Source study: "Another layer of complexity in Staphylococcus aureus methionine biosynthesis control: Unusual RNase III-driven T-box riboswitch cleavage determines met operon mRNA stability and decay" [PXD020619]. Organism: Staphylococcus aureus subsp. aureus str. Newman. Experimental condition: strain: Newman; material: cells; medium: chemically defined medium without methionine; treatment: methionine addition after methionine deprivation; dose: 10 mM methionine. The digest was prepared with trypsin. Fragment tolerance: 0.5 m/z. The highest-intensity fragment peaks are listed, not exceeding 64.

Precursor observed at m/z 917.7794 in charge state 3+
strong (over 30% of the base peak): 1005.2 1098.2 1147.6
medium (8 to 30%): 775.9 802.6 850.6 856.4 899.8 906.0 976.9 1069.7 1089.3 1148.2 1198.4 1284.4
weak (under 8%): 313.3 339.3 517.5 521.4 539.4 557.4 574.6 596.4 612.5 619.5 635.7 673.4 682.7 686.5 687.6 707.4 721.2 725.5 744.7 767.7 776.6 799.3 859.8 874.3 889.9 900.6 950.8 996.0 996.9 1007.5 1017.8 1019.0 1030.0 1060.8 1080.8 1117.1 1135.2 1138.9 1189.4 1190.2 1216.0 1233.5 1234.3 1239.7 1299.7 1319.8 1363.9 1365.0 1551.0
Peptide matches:
* IATATVGEGSSNQGDFHEGLNFAGVHK[Label:13C(6)15N(2)] [90%]
PTMs: a heavy SILAC label on K27 | Molecular formula: C112[13C]6H179N33[15N]2O41 | Monoisotopic mass: 2750.3140 Da | Precursor mass error: +0.9 ppm | Intensity explained: 59% | Species: Staphylococcus aureus | Neutral mass: 2750.316 Da | Residues whose order the peaks leave open: S10-F22, A23-K27
Annotated peaks: 1098.2 = y21++, 1005.2 = y19++, 1147.6 = y22++, 1198.4 = y23++, 850.6 = y25-H2O+++, 1089.3 = y21-H2O++, 856.4 = y25+++, 1069.7 = y20++, 1284.4 = y25++, 976.9 = y18++, 539.4 = b6-H2O, 1233.5 = y24++, 1319.8 = y26++, 996.0 = y19-H2O++, 799.3 = y23+++, 557.4 = b6, 1117.1 = b22++